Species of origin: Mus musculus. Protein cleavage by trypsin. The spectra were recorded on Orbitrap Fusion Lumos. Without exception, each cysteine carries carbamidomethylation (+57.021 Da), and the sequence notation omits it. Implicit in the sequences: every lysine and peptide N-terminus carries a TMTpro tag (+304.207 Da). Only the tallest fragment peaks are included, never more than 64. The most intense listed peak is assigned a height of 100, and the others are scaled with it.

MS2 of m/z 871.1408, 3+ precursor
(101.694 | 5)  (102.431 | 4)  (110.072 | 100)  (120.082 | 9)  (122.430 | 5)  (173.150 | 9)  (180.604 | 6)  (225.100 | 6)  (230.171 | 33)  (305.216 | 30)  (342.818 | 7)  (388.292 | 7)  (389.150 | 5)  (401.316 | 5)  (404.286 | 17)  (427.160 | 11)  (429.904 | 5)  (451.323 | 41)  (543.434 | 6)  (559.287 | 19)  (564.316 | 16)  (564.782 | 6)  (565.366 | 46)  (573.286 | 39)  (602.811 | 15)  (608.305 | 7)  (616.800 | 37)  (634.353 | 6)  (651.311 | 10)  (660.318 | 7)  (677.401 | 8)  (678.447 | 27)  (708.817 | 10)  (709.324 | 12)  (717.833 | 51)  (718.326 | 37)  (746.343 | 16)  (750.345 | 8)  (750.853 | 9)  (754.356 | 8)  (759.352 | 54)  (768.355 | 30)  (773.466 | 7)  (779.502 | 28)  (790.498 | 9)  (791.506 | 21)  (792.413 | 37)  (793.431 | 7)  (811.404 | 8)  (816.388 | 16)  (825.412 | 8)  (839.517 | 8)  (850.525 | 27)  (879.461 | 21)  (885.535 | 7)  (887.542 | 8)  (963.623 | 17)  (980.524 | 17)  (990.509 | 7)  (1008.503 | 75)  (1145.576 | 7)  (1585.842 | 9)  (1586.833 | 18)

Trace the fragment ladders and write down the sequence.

The precursor appears at m/z 871.1408 with charge 3+; its neutral mass is 2610.401 Da.

The y ions, taken from the C-terminus, build up from water plus a proton (19.018):
y1 451.323: +432.305 = K(+304.21)
y2 565.366: +114.043 = N
y3 678.447: +113.081 = L/I
y4 779.502: +101.055 = T
y5 850.525: +71.023 = A
y6 963.623: +113.098 = L/I
What is left from the last y ion to MH+: 1647.78 = a gap, not read here

b series | from N-terminus | start H+ (1.007):
b1 404.286: +403.279 = V with the terminal +304.21
b2 564.316: +160.030 = C(+57.02)
b3 677.401: +113.085 = L/I
b5 879.461: +202.060 = a gap, perhaps A + M, or D + S
b6 1008.503: +129.042 = E
b7 1145.576: +137.073 = H

From b 1145.576, y 963.623 and the neutral mass: 503.22 = a gap, not read here

These steps get as far as VCL<202.060>EH<503.22>LATLNK, leaving the gaps open. Each L may be isoleucine.

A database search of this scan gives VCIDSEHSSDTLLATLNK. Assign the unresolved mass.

Gap 202.060 -> DS (202.059)
Gap 503.22 -> SSDTL (503.223)
Total: 2610.382 Da calculated, 2610.401 Da from the precursor.

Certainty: very high
What each peak is:
- 110.072: H immonium
- 225.100: internal HS
- 305.216: whole tag
- 389.150: internal CID
- 404.286: b1
- 427.160: internal HSSD
- 451.323: y1
- 564.316: b2
- 565.366: y2
- 573.286: b7^2+
- 616.800: b8^2+
- 651.311: b9-H2O^2+
- 660.318: b9^2+
- 677.401: b3
- 678.447: y3
- 708.817: b10-H2O^2+
- 709.324: b10-H2O^2+ iso1
- 717.833: b10^2+
- 759.352: b11-H2O^2+
- 768.355: b11^2+
- 779.502: y4
- 850.525: y5
- 879.461: b5
- 963.623: y6
- 1008.503: b6
- 1145.576: b7